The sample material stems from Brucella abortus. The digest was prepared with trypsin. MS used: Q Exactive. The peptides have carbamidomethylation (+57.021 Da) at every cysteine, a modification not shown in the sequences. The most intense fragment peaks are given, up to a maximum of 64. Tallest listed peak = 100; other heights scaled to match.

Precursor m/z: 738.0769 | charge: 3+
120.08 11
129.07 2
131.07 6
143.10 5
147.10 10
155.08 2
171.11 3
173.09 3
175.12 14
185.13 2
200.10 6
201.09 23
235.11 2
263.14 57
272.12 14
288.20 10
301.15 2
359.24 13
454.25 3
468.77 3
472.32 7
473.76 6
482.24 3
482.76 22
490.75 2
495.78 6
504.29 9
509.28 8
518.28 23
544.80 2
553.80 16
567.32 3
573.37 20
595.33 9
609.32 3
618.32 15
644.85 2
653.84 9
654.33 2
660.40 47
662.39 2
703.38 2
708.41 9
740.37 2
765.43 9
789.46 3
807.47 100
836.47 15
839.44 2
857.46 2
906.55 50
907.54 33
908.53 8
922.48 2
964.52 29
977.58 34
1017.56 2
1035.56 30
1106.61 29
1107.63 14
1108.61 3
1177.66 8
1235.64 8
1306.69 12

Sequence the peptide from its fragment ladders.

Neutral mass 2211.209 Da (precursor m/z 738.0769, 3+).

In the y series, reading runs from the C-terminus and begins at water plus a proton (19.018):
y1 175.12: +156.10 = R
y2 288.20: +113.08 = L/I
y3 359.24: +71.04 = A
y4 472.32: +113.08 = L/I
y5 573.37: +101.05 = T
y6 660.40: +87.03 = S
y7 807.47: +147.07 = F
y8 906.55: +99.08 = V
y9 977.58: +71.03 = A
y11 1177.66: +200.08 = a mass that would fit A + E
From: last y ion; to: whole peptide (MH+); difference: 1034.56 = a stretch that the mass alone does not identify

With a proton (1.007) as the starting point, the b ladder from the N-terminus reads:
b 482.24: +481.23 = a stretch that the mass alone does not identify
b 595.33: +113.09 = L/I
b 708.41: +113.08 = L/I
b 765.43: +57.02 = G
b 836.47: +71.04 = A
b 964.52: +128.05 = a mass that would fit Q, or A + G
b 1035.56: +71.04 = A
b 1106.61: +71.05 = A
b 1235.64: +129.03 = E
b 1306.69: +71.05 = A

Combined: <481.23>LLGA<128.05>AAEAVFSTLALR. These steps give only the mass of each gap. Leu and Ile weigh the same, so both are written L.

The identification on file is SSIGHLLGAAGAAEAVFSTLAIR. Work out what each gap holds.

Gap 481.23 -> SSIGH (481.228)
Gap 128.05 -> AG (128.059)
Total: 2211.201 Da calculated, 2211.209 Da from the precursor.

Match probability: 0.99
Explained peaks:
ion	m/z
y1	175.12
y2	288.20
y3	359.24
y4	472.32
y5	573.37
y6	660.40
y7	807.47
y8	906.55
y9	977.58
y11	1177.66
b5	482.24
b6	595.33
b7	708.41
b8	765.43
b9	836.47
b10++	454.25
b11	964.52
b11++	482.76
b12	1035.56
b12++	518.28
b13	1106.61
b13++	553.80
b14	1235.64
b14++	618.32
b15	1306.69
b15++	653.84
b16++	703.38
y7-H2O	789.46
y13-NH3++	644.85
b11-H2O++	473.76
b12-H2O	1017.56
b12-H2O++	509.28
b13-H2O++	544.80
b14-H2O++	609.32
a6	567.32
int(GA)	129.07
int(IG)	171.11
int(AE-CO)	173.09
int(LA)	185.13
int(GAA)	200.10
int(AE)	201.09
int(FS)	235.11
int(AAE)	272.12
F immonium	120.08